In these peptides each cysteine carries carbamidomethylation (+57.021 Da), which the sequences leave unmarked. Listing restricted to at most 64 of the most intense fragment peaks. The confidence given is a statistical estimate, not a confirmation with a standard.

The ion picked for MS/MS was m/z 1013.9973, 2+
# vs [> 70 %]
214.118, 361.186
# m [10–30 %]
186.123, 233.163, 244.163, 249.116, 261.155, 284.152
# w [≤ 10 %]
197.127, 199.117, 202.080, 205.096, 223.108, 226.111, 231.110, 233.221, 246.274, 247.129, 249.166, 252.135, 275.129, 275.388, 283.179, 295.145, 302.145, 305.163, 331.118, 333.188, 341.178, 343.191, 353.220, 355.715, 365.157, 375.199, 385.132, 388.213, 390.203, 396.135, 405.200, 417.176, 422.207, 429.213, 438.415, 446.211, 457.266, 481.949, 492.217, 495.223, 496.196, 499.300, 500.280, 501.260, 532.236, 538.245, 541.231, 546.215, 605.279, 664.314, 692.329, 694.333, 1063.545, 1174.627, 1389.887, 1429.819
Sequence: NVFINGIMYSPVSNTNEK
ID confidence: fairly high, 90%
Alternative assignments: none
Mods: none
Calculated monoisotopic mass: 2025.9830 Da
Error: -1.4 ppm
Taxon: Felis catus
Observed mass: 2025.980 Da
What each peak is: 390.203 -> y3+; 605.279 -> y5+; 692.329 -> y6+; 214.118 -> b2+; 361.186 -> b3+; 186.123 -> a2+; 333.188 -> a3+; 375.199 -> internal FIN; 495.223 -> internal IMYS

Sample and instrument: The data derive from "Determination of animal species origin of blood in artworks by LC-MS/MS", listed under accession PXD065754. Sample conditions: extract: tryptic peptide digest. The proteins underwent trypsin digestion. Spectrometer: timsTOF HT.